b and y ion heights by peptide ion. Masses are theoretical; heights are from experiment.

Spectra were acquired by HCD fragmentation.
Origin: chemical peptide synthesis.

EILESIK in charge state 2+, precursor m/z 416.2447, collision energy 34
147.1128 / 100.0 [y1]
243.1339 / 54.7 [b2]
260.1969 / 54.2 [y2]
347.2289 / 54.5 [y3]
356.2180 / 12.0 [b3]
476.2715 / 25.8 [y4]
589.3555 / 55.2 [y5]

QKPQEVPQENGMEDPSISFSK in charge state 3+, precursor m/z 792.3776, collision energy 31
147.1128 / 89.4 [y1]
234.1448 / 38.3 [y2]
257.1608 / 7.5 [b2]
355.6952 / 3.4 [b6^2]
381.2133 / 21.8 [y3]
383.2107 / 9.5 [y7^2]
440.7242 / 1.9 [y8^2]
468.2453 / 58.8 [y4]
468.2509 / 58.8 [b8^2]
570.7657 / 4.8 [y10^2]
581.3293 / 16.5 [y5]
599.2764 / 1.3 [y11^2]
618.3044 / 3.8 [b11^2]
656.2979 / 12.0 [y12^2]
668.3614 / 16.9 [y6]
683.8246 / 7.6 [b12^2]
710.3832 / 31.4 [b6]
765.4141 / 100.0 [y7]
833.3749 / 6.3 [y15^2]
880.4411 / 16.2 [y8]
935.4945 / 9.0 [b8]
1009.4836 / 17.9 [y9]
1140.5242 / 3.3 [y10]
1197.5457 / 13.8 [y11]
1235.6014 / 1.4 [b11]
1311.5885 / 2.2 [y12]
1440.6311 / 0.7 [y13]

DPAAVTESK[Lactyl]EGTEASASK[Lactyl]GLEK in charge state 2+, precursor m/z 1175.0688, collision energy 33
213.0870 / 15.6 [b2]
284.1241 / 62.8 [b3]
355.1612 / 100.0 [b4]
446.2609 / 27.6 [y4]
454.2296 / 35.5 [b5]
646.3770 / 25.8 [y5]
733.4091 / 20.8 [y6]
962.5153 / 19.9 [y9]
1249.6271 / 27.7 [y12]

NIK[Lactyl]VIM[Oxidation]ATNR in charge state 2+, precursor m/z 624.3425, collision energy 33
175.1190 / 17.5 [y1]
228.1343 / 36.2 [b2]
289.1619 / 11.0 [y2]
390.2096 / 9.4 [y3]
428.2504 / 89.9 [b3]
461.2467 / 30.4 [y4]
510.7790 / 17.8 [y8^2]
527.3188 / 13.1 [b4]
608.2820 / 39.7 [y5]
721.3661 / 94.8 [y6]
820.4346 / 100.0 [y7]
1020.5507 / 94.0 [y8]

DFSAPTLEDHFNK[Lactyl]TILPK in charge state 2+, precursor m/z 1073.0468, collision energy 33
147.1128 / 27.7 [y1]
244.1656 / 100.0 [y2]
263.1026 / 32.5 [b2]
350.1347 / 25.3 [b3]
357.2496 / 24.9 [y3]
421.1718 / 5.1 [b4]
470.3337 / 3.1 [y4]
518.2245 / 2.8 [b5]
571.3813 / 3.9 [y5]
763.9143 / 3.4 [y12^2]
814.4381 / 2.7 [y13^2]
862.9645 / 23.4 [y14^2]
885.5404 / 4.9 [y7]
898.4831 / 3.1 [y15^2]
941.9991 / 2.9 [y16^2]
951.4677 / 14.6 [b16^2]
1032.6088 / 8.0 [y8]
1113.4847 / 7.3 [b10]
1169.6677 / 14.0 [y9]
1260.5531 / 5.9 [b11]
1284.6947 / 9.3 [y10]
1374.5961 / 8.3 [b12]
1413.7373 / 9.0 [y11]
1526.8213 / 4.7 [y12]
1574.7122 / 7.4 [b13]
1627.8690 / 4.0 [y13]
1675.7599 / 6.9 [b14]
1724.9218 / 18.8 [y14]
1788.8439 / 7.0 [b15]
1901.9280 / 7.5 [b16]